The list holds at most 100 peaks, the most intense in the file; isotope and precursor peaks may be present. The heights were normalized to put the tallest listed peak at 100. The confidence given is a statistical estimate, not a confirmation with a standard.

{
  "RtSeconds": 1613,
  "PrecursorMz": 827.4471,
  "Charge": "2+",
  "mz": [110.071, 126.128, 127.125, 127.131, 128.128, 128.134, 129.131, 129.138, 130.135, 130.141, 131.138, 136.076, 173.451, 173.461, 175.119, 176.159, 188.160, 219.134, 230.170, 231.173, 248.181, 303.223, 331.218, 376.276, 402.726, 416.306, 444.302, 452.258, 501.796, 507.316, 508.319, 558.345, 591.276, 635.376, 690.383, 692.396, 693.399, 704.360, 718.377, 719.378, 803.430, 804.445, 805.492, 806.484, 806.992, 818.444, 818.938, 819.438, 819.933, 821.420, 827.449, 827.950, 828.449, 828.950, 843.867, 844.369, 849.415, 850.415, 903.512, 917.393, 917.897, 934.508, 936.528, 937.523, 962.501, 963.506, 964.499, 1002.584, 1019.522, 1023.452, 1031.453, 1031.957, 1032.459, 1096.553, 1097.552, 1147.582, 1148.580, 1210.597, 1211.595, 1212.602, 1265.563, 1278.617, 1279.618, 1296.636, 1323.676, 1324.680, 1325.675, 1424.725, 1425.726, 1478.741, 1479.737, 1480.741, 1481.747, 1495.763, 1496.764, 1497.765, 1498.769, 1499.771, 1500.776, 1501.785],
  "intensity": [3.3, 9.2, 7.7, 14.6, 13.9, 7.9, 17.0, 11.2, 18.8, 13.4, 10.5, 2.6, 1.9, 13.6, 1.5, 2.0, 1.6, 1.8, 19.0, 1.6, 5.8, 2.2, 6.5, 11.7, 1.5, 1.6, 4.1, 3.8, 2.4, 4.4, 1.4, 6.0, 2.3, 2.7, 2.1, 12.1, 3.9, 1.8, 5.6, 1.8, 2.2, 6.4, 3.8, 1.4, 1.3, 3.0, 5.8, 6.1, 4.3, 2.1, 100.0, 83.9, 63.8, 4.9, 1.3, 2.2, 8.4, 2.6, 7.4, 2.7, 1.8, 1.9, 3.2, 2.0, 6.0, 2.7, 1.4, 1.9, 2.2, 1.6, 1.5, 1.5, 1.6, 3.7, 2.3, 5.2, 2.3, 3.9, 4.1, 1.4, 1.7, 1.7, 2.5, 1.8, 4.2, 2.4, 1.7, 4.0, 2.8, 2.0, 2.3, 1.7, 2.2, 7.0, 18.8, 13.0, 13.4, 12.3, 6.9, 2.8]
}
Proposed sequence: [TMT6plex]-TLNC[Carbamidomethyl]MIGQMK[TMT6plex], almost certain
Modifications: a TMT 6/10/11-plex tag on the N-terminus, carbamidomethylation on C4 and a TMT 6/10/11-plex tag on K10
Formula: C64[13C]8H126N16[15N]2O19S3
Monoisotopic mass: 1652.8818 Da
Matched intensity: 75%
Bond coverage: 9 of 9
Protein: Exocyst complex component 5 (EXOC5, O00471)
Position in protein: 539-548
Species: Homo sapiens
Neutral mass: 1652.880 Da
Stretches of unproven order: none
Annotation: 376.276 (y1), 507.316 (y2), 635.376 (y3), 692.396 (y4), 936.528 (y6), 1096.553 (y7), 1210.597 (y8), 1323.676 (y9), 331.218 (b1), 444.302 (b2), 558.345 (b3), 718.377 (b4), 849.415 (b5), 962.501 (b6), 1019.522 (b7), 1147.582 (b8), 1278.617 (b9), 303.223 (a1), 416.306 (a2), 690.383 (a4), 821.420 (a5), 934.508 (a6), 818.444 (precursor-H2O^2+), 818.938 (precursor-NH3^2+), 827.449 (precursor^2+), 230.170 (whole tag), 126.128 (tag reporter), 127.125 (tag reporter), 127.131 (tag reporter), 128.128 (tag reporter), 128.134 (tag reporter), 129.131 (tag reporter), 129.138 (tag reporter), 130.135 (tag reporter), 130.141 (tag reporter), 131.138 (tag reporter), 231.173 (whole tag isotope), 508.319 (y2 isotope), 693.399 (y4 isotope), 719.378 (b4 isotope), 819.438 (precursor-NH3^2+ isotope), 819.933 (precursor-NH3^2+ 2nd isotope), 827.950 (precursor^2+ isotope), 828.449 (precursor^2+ 2nd isotope), 828.950 (precursor^2+ 3rd isotope), 850.415 (b5 isotope), 937.523 (y6 isotope), 963.506 (b6 isotope), 1097.552 (y7 isotope), 1148.580 (b8 isotope), 1211.595 (y8 isotope), 1212.602 (y8 2nd isotope), 1279.618 (b9 isotope), 1324.680 (y9 isotope), 1325.675 (y9 2nd isotope)

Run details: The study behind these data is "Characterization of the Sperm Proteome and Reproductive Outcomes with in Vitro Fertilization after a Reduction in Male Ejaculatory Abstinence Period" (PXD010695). Material from Homo sapiens was analysed. Experimental condition: material: sperm from semen; clinical group: normal. Cleavage enzyme: trypsin. Setup: Orbitrap Fusion, HCD.